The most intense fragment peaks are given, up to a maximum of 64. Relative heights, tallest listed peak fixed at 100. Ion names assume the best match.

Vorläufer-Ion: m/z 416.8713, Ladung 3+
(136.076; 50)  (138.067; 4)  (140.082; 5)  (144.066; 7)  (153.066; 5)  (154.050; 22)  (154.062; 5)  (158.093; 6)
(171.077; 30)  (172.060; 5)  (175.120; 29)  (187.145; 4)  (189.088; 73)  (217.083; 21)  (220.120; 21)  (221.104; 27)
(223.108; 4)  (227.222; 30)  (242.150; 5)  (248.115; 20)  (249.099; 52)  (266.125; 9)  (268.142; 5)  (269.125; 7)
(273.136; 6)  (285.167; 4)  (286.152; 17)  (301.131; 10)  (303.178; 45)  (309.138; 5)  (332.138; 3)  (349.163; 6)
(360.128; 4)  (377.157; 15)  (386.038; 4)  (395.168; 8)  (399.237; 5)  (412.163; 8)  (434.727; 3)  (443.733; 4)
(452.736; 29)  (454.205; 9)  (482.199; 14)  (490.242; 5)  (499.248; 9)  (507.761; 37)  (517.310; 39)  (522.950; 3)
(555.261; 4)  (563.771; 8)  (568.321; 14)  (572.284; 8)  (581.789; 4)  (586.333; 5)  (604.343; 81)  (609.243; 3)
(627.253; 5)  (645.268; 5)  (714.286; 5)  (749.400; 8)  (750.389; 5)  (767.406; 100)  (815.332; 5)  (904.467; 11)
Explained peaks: y1 = 175.12, y2 = 303.18, y4 = 517.31, y5 = 604.34, y6 = 767.41, y7 = 904.47, y7^2+ = 452.74, b2 = 217.08, b4 = 482.20, b5 = 645.27, y1-NH3 = 158.09, y2-H2O = 285.17, y2-NH3 = 286.15, y3-NH3 = 399.24, y5-H2O = 586.33, y6-H2O = 749.40, y7-H2O^2+ = 443.73, y8-H2O^2+ = 507.76, y9-H2O^2+ = 572.28, b5-H2O = 627.25, b6-H2O = 714.29, b7-H2O = 815.33, a2 = 189.09, a4 = 454.21, int(LQ) = 242.15, int(QH) = 266.13, int(HY-CO) = 273.14, int(HY) = 301.13, int(EQH-H2O) = 377.16, int(EQH) = 395.17, Imm-Y = 136.08
Candidates, best first:
1. SEQHYSTLQR (0.99)
Modifications: none; Formula: C52H81N17O19; Share of listed intensity explained: 66%; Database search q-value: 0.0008; Measured neutral mass: 1247.592 Da; Residues whose order the peaks leave open: S1-E2, T7-L8

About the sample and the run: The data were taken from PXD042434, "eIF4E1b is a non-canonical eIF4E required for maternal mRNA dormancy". The biological material was derived from Danio rerio. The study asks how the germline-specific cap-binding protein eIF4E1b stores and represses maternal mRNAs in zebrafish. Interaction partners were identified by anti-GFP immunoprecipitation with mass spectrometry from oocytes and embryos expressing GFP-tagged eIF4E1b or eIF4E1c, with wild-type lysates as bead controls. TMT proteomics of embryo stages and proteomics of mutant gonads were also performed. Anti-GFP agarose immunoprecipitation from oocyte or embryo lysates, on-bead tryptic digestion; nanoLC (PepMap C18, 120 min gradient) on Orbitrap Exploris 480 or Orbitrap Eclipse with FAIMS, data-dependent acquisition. The proteins underwent trypsin digestion. Fragmentation mode: HCD.